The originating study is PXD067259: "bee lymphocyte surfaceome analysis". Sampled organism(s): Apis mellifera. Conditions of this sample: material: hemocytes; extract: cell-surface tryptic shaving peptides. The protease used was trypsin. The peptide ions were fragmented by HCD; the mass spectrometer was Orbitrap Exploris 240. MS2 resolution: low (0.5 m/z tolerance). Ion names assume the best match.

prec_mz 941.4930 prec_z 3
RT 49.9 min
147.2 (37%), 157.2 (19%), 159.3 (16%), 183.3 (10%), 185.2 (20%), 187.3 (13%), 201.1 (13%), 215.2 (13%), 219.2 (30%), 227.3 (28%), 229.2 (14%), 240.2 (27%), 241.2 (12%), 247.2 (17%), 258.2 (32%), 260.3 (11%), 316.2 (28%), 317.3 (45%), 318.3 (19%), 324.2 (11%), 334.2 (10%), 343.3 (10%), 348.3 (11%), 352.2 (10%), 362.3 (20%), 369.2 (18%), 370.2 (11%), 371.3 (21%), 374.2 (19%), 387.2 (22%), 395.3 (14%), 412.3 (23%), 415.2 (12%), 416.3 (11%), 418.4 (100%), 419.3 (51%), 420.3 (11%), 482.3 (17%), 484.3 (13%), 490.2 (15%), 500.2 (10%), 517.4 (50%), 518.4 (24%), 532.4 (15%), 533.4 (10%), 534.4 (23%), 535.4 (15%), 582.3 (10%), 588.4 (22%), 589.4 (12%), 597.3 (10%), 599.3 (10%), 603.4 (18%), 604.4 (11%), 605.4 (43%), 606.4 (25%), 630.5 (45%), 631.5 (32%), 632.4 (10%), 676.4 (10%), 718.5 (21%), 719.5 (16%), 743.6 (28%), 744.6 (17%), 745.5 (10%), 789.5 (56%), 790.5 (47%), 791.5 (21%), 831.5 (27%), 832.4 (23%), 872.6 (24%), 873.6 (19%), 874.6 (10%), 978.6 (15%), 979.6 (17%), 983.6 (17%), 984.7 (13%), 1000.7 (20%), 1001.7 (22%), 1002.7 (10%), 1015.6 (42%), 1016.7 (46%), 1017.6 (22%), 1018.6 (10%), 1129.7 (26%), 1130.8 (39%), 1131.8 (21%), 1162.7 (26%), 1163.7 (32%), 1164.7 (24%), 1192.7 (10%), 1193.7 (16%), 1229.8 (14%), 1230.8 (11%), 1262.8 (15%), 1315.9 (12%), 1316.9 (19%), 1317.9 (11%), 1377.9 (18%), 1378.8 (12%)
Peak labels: y1 147.2 | y2 260.3 | y3 317.3 | y4 418.4 | y5 517.4 | y6 630.5 | y7 743.6 | y8 872.6 | y9 1000.7 | y10 1129.7 | y12 1315.9 | b2 185.2 | b4 395.3 | b5 532.4 | b6 603.4 | b7 718.5 | b8 789.5 | b10 1015.6 | b11 1162.7 | y9-NH3 983.6 | a2 157.2 | y7 M+1 744.6 | y9-NH3 M+1 984.7
Candidates:
1) LAPIHADAPEFVDMSVEQEILVTGIK, 0.99
Modified residues: none; Precursor mass error: -0.0 ppm; Share of listed intensity explained: 32%; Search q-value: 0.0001; Protein match: ATP synthase subunit beta (551766, A0A7M7GTH2); Location: 153-178; Measured neutral mass: 2821.457 Da